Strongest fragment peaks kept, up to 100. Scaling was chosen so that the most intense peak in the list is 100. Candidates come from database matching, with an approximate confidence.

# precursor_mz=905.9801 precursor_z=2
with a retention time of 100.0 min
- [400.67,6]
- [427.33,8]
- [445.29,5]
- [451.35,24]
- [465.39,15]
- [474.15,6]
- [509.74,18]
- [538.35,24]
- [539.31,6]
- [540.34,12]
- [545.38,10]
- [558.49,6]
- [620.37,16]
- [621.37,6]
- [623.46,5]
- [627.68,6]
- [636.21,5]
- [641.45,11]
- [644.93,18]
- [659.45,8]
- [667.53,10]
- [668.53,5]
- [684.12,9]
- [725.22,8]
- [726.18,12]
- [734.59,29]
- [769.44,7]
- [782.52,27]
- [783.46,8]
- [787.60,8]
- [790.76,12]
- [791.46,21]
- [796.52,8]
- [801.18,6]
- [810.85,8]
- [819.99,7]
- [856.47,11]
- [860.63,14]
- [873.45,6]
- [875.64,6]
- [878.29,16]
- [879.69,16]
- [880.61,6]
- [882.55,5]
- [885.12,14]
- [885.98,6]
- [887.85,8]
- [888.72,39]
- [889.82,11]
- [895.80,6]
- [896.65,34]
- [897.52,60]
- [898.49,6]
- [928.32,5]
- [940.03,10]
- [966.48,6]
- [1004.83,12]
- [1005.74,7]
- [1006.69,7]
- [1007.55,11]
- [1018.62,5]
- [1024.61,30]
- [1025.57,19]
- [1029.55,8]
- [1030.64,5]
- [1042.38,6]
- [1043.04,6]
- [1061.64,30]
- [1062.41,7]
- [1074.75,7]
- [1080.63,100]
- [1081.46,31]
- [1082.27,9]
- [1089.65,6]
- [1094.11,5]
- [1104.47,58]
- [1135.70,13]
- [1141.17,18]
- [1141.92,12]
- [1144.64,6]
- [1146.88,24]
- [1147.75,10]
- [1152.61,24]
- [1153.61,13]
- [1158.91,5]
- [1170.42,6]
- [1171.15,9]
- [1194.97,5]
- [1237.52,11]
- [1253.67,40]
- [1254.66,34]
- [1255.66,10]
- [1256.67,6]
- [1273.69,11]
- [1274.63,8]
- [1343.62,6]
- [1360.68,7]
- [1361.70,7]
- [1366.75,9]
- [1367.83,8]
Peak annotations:
y1	451.35
y2	538.35
y3	667.53
y4	782.52
y5	896.65
y6	1024.61
y7	1152.61
y8	1253.67
y9	1366.75
y9++	684.12
y10++	734.59
b4	445.29
b5	558.49
b6	659.45
b7	787.60
b9	1029.55
b10	1144.64
b11	1273.69
b12	1360.68
y6-NH3	1007.55
b4-H2O	427.33
b5-H2O	540.34
b6-H2O	641.45
b7-H2O	769.44
b12-NH3	1343.62
y2 isotope	539.31
y3 isotope	668.53
y4 isotope	783.46
y6 isotope	1025.57
b9 isotope	1030.64
y7 isotope	1153.61
y8 isotope	1254.66
b11 isotope	1274.63
b12 isotope	1361.70
y9 isotope	1367.83
Call: MVLTLTQQNDESK(tmtpro)
Certainty: near certain, 99%
Modifications: a TMTpro tag on K13
Monoisotopic mass: 1809.9467 Da
Bonds covered: 10 of 12
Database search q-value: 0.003
From protein: Pericentriolar material 1 protein (PCM1, Q15154)
Residues whose order the peaks leave open: M1-L3

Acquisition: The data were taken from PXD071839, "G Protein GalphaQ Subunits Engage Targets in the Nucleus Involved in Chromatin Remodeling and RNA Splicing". The material is from Homo sapiens. Sample details: strain: HEK293A; material: cells; extract: streptavidin pulldown of biotinylated proteins; multiplexed conditions: Galphaq(Q209L)-TurboID, Galphaq(wild type)-TurboID, TurboID-CaaX control. Proteolysis: trypsin. MS instrument: Orbitrap Fusion | fragmentation: CID. Fragment tolerance: 0.5 m/z.